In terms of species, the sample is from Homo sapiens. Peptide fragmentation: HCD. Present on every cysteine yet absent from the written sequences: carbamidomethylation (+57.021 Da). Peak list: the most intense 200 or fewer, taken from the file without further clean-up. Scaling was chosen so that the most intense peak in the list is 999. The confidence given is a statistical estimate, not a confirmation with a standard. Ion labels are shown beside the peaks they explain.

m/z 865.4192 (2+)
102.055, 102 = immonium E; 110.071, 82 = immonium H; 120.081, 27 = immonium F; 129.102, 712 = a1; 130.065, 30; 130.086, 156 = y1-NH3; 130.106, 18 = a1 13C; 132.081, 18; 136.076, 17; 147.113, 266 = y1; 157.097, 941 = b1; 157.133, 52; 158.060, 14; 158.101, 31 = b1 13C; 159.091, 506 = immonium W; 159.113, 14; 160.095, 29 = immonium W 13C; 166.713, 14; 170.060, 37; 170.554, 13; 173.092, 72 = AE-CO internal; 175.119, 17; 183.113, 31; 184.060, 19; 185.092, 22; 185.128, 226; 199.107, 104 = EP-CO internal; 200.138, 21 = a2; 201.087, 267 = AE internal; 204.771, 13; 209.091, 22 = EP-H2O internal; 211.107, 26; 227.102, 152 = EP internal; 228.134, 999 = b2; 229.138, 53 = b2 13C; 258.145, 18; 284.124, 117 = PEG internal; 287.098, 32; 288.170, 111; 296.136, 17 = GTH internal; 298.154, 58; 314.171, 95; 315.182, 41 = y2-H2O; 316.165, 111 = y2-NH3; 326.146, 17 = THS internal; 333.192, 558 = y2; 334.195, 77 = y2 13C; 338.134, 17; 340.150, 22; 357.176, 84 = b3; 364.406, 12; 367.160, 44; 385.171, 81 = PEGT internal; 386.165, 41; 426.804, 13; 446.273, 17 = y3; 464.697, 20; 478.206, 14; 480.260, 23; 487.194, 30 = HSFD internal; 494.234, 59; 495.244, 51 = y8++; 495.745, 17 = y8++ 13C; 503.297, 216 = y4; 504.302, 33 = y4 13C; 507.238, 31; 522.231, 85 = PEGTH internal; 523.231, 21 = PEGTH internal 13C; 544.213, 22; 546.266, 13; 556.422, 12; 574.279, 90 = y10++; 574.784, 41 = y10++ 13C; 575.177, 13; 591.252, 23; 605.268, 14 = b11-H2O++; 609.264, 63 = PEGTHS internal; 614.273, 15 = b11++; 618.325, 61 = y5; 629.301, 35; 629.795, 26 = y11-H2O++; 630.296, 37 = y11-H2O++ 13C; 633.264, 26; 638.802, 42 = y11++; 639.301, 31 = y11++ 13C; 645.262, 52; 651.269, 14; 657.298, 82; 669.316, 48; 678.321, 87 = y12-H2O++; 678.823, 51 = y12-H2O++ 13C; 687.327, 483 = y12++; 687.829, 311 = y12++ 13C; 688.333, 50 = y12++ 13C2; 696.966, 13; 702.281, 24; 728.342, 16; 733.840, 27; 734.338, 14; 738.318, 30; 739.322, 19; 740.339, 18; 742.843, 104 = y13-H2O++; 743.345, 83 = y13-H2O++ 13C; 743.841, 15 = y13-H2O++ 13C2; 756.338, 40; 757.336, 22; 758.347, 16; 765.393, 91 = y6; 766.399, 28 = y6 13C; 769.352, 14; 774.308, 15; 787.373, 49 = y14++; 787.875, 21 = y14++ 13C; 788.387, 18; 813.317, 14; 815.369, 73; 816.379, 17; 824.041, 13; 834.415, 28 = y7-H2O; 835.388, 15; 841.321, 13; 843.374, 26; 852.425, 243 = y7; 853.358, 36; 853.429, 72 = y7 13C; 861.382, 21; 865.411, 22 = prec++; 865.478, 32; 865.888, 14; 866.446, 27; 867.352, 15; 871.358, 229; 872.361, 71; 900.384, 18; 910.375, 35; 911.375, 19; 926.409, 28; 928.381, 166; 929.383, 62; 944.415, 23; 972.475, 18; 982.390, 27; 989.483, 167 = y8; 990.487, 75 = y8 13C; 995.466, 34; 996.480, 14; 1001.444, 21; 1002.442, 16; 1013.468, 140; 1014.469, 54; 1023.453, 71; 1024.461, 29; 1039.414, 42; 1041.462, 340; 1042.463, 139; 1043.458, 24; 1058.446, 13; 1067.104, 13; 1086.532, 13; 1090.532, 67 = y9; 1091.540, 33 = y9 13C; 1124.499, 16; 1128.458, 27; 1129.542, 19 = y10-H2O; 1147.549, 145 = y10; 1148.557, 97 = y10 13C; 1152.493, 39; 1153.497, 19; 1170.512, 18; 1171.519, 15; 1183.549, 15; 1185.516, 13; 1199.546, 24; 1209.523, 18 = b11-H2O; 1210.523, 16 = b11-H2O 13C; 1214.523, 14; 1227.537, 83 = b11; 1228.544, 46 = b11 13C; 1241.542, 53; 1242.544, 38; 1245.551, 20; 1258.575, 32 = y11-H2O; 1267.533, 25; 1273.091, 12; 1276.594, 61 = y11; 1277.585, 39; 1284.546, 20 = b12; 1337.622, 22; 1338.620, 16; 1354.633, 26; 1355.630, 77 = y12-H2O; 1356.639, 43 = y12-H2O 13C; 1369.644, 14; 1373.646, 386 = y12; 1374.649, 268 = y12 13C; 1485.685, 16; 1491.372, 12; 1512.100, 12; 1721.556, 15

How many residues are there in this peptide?
15 amino acid residues.

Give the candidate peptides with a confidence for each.
1) [Carbamyl]-IAEPEGTHSFDGIWK - confident

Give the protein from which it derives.
Caveolin-1 (CAV1, Q03135), residues 72 to 86.

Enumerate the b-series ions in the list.
b1, b2, b3, b11 and b12.

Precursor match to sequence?
Compared with the calculated m/z (865.4127), the error amounts to +7.6 ppm.